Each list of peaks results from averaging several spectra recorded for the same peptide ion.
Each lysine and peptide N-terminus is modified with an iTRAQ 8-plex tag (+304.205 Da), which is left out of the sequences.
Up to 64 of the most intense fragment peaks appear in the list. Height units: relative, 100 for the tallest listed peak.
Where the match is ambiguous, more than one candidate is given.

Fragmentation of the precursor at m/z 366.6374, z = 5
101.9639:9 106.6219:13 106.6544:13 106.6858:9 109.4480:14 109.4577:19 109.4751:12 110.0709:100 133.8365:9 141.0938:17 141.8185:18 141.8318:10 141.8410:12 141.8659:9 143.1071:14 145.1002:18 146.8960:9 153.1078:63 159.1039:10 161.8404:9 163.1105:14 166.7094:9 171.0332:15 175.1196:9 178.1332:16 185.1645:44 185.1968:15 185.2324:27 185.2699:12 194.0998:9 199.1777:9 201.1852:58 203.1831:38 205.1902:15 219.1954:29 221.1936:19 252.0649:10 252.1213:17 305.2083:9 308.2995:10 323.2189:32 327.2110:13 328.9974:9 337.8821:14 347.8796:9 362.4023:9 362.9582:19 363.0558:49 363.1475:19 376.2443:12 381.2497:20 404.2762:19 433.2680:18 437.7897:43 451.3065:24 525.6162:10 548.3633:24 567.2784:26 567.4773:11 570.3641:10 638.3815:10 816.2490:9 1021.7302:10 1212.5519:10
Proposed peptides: {"VILSTHLGRPK": "99%"}
PTMs: only the fixed ones | Calculated mass: 1828.1508 Da
Fragment assignments: Imm-H = 110.07; intact tag = 305.21; internal LGR = 327.21; y(6) 3+ = 337.88; y(4) 2+ = 381.25; b(1) = 404.28; y(5) 2+ = 437.79; y(1) = 451.31; y(2) = 548.36

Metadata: Taxon: Arabidopsis thaliana. Fragmentation type: HCD.